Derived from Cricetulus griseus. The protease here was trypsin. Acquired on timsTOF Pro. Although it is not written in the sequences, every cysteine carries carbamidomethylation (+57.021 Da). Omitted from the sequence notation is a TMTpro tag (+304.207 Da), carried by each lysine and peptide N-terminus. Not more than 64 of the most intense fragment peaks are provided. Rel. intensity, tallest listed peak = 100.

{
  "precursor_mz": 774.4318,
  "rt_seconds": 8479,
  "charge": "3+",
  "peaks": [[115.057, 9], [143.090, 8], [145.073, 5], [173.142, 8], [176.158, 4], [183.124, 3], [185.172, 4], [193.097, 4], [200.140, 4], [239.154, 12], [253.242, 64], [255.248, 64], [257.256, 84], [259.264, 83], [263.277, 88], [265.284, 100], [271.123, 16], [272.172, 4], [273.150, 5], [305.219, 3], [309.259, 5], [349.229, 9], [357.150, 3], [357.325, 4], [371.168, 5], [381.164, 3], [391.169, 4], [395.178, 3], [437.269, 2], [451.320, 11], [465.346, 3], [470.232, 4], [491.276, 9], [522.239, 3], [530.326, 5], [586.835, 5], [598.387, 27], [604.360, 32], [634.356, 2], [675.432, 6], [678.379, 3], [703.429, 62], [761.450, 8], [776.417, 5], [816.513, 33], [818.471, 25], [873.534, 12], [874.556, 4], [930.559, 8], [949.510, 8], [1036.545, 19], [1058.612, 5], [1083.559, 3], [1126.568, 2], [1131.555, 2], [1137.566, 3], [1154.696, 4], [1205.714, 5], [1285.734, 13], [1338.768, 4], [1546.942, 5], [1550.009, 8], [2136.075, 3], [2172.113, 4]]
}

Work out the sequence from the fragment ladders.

The precursor ion at m/z 774.4318 carries charge 3+, so its neutral mass is 2320.274 Da.

In the y series, reading runs from the C-terminus and begins at water plus a proton (19.018):
y1 451.320: +432.302 = K(+304.21)
y2 598.387: +147.067 = F
y3 761.450: +163.063 = Y
y4 818.471: +57.021 = G
y5 949.510: +131.039 = M
y6 1036.545: +87.035 = S
The whole peptide (MH+) lies 1284.74 above the last y ion, matching a gap (residues unknown)

The b ladder begins at 1.007 (a proton) and is read from the N-terminus:
b 491.276: +490.269 = a gap, perhaps W, or A + D, or E + G, after taking off the terminal +304.21
b 604.360: +113.084 = L/I
b 703.429: +99.069 = V
b 816.513: +113.084 = L/I
b 873.534: +57.021 = G
b 930.559: +57.025 = G
b 1058.612: +128.053 = Q
b 1285.734: +227.122 = a gap, perhaps A + R, or L/I + N, or Q + V

Result: [490.269 Da]LVLGGQ[227.122 Da]SMGYFK, incomplete where a mass is shown. Mass does not tell L from I, so L stands for either.

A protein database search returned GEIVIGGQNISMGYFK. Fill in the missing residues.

490.269 = [TMTpro]-GE (calculated 490.271)
227.122 = NI (calculated 227.127)
Its calculated mass is 2320.275 Da, and the precursor gives 2320.274.

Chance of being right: 0.99
Peak annotations: 451.320 y1 | 598.387 y2 | 761.450 y3 | 818.471 y4 | 949.510 y5 | 1036.545 y6 | 491.276 b2 | 604.360 b3 | 703.429 b4 | 816.513 b5 | 873.534 b6 | 930.559 b7 | 1058.612 b8 | 1285.734 b10 | 675.432 a4 | 357.150 int. GGQN